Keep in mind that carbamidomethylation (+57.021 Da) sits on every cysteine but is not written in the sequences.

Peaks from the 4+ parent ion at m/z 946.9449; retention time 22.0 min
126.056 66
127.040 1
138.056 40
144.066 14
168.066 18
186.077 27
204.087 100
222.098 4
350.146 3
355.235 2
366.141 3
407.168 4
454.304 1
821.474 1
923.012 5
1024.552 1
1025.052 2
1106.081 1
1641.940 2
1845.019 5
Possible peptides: no peptide assigned
Measured neutral mass: 3783.750 Da

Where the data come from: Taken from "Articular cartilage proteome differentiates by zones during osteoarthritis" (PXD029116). Source species: Homo sapiens. Sample conditions: material: articular cartilage; extract: middle zone. The proteins were cleaved with trypsin. Analysis was carried out on Q Exactive.